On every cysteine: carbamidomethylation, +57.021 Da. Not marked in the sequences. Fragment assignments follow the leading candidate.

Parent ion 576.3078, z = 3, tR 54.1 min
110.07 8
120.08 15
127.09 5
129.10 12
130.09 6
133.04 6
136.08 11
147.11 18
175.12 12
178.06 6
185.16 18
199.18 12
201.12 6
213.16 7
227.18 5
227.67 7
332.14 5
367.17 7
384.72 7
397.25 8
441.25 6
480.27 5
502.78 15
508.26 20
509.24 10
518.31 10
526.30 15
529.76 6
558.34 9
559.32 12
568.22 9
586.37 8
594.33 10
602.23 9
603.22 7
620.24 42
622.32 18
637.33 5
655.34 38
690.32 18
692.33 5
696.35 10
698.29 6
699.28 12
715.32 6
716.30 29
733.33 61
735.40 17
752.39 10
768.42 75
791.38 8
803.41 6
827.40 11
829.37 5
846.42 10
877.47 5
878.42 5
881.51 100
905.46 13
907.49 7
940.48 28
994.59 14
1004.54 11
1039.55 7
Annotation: 110.07 is immonium H, 129.10 is y1-H2O, 130.09 is y1-NH3, 133.04 is immonium C(cam), 147.11 is y1, 199.18 is int(LI-CO), 227.18 is int(LI), 332.14 is b2, 367.17 is b6 2+, 384.72 is y6 2+, 397.25 is y3, 441.25 is y7 2+, 509.24 is int(LEEH), 526.30 is y4, 602.23 is b5-H2O, 603.22 is b5-NH3, 620.24 is b5, 637.33 is y5-H2O, 655.34 is y5, 715.32 is b6-H2O, 716.30 is b6-NH3, 733.33 is b6, 768.42 is y6, 846.42 is b7, 881.51 is y7, 994.59 is y8
Peptide call: (carb)-CKSSNLIILEEHLK - probable, 85%
Elemental formula: C74H127N21O24S
Precursor error: -3.9 ppm
Intensity explained: 57%
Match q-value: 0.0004
Source protein: Complement factor H (CFH, P08603)
Precursor neutral mass: 1725.902 Da

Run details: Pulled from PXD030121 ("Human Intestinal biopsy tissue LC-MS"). The sample was sourced from Homo sapiens. The sample: material: colon biopsy tissue; clinical group: severe ulcerative colitis; treatment: none (no infliximab history). Protein digestion was performed with trypsin. Setup: Orbitrap Exploris 480, HCD.